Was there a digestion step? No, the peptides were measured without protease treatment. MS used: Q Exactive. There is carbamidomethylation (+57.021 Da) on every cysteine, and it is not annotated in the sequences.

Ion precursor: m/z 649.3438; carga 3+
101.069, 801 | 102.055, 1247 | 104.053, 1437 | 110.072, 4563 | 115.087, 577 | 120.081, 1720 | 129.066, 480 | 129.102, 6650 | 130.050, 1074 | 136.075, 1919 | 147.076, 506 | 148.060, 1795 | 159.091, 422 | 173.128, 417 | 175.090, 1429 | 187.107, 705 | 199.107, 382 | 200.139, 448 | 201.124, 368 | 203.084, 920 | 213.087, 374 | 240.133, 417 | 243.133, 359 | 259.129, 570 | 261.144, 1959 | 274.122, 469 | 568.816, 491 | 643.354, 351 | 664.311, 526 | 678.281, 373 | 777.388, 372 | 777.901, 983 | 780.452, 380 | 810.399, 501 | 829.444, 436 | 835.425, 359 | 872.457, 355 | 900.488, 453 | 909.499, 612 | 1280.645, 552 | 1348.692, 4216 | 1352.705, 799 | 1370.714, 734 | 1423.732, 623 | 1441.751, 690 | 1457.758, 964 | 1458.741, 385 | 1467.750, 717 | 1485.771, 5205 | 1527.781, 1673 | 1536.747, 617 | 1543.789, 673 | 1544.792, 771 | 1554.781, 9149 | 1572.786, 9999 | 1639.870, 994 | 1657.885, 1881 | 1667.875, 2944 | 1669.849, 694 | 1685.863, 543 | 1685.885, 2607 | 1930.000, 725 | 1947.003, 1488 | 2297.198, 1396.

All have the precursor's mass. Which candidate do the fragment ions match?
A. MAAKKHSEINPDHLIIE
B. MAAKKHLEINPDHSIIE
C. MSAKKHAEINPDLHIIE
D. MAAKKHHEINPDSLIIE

MAAKKHLEINPDHSIIE, choice B.

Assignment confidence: near certain, 99%
Assignments: y(1)+ = 148.06 | y(2)+ = 261.14 | y(7)+ = 810.40 | y(13)+ = 1544.79 | y(15)++ = 872.46 | b(2)+ = 203.08 | b(3)+ = 274.12 | b(7)+ = 780.45 | b(8)+ = 909.50 | b(10)++ = 568.82 | b(12)+ = 1348.69 | b(13)+ = 1485.77 | b(14)+ = 1572.79 | b(15)+ = 1685.89 | y(1)-H2O+ = 130.05 | y(2)-H2O+ = 243.13 | y(13)-NH3+ = 1527.78 | b(13)-H2O+ = 1467.75 | b(14)-H2O+ = 1554.78 | b(14)-H2O++ = 777.90 | b(15)-H2O+ = 1667.88 | a(2)+ = 175.09 | a(13)+ = 1457.76 | a(15)+ = 1657.89 | SI-CO internal = 173.13 | AK internal = 200.14 | SI internal = 201.12 | PD internal = 213.09 | Imm-E = 102.06 | Imm-M = 104.05 | Imm-H = 110.07